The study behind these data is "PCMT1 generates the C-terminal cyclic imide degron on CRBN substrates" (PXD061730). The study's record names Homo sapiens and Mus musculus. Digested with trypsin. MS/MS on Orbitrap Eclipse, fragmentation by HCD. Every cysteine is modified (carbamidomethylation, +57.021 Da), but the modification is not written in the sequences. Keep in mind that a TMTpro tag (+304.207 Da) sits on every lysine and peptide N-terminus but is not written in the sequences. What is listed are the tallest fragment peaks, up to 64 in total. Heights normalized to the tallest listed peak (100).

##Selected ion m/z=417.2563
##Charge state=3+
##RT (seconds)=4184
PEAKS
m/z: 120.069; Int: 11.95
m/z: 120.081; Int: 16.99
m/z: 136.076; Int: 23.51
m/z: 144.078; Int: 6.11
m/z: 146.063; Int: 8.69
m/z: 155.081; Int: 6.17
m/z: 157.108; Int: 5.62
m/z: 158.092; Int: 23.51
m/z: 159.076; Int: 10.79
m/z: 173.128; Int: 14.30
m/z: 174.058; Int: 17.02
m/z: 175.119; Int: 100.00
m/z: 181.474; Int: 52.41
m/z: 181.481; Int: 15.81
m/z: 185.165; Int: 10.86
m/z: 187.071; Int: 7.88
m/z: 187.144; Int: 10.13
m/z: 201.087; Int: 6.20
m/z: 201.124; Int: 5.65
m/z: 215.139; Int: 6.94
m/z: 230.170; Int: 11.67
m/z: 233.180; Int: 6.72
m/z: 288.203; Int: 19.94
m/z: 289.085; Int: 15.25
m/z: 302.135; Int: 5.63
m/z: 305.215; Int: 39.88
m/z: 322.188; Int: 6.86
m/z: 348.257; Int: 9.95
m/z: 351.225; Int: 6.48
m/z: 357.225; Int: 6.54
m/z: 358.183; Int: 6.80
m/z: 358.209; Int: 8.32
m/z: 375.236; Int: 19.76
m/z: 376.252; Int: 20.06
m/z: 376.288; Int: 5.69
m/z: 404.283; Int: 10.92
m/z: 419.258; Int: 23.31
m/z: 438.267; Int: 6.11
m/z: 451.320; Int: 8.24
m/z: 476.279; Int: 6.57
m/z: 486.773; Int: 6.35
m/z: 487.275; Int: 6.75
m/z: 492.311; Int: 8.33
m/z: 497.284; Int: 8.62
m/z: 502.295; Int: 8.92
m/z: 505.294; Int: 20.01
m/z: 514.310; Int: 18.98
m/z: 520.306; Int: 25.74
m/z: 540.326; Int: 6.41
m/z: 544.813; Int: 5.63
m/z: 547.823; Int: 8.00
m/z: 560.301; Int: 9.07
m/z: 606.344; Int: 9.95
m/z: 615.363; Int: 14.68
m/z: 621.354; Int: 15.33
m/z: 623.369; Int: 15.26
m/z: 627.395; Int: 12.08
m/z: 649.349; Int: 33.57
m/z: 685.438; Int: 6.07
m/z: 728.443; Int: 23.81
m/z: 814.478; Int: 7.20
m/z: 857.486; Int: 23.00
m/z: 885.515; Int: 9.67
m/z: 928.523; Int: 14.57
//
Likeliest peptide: AETIRSLR (0.99)
Mods: only the fixed ones
Chemical formula: C47[13C]7H97N15[15N]2O16
Error: -0.3 ppm
Fragment annotation:
| m/z | ion |
|---|---|
| 175.119 | y1 |
| 288.203 | y2 |
| 375.236 | y3 |
| 376.252 | b1 |
| 505.294 | b2 |
| 606.344 | b3 |
| 438.267 | b5^2 |
| 157.108 | y1-H2O |
| 158.092 | y1-NH3 |
| 357.225 | y3-H2O |
| 358.209 | y3-NH3 |
| 514.310 | y4-NH3 |
| 627.395 | y5-NH3 |
| 728.443 | y6-NH3 |
| 857.486 | y7-NH3 |
| 348.257 | a1 |
| 305.215 | intact tag |